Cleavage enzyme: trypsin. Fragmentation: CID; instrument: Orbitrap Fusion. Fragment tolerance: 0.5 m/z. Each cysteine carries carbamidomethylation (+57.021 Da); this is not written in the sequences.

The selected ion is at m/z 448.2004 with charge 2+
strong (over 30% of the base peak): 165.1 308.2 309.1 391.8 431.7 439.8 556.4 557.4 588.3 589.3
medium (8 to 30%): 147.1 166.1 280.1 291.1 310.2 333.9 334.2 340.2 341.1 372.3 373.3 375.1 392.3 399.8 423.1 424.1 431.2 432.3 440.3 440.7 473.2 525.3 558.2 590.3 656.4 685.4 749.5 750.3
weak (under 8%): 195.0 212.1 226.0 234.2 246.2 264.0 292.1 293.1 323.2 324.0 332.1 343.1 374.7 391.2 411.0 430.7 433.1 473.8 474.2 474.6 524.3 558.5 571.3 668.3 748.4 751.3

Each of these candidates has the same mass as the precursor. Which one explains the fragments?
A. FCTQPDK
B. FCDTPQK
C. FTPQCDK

Answer: B (FCDTPQK).

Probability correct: 98%
Peaks accounted for: y1 = 147.1, y3 = 372.3, y4 = 473.2, y5 = 588.3, y6 = 748.4, y6++ = 374.7, b2 = 308.2, b3 = 423.1, b4 = 524.3, b6 = 749.5, y5-NH3 = 571.3, a2 = 280.1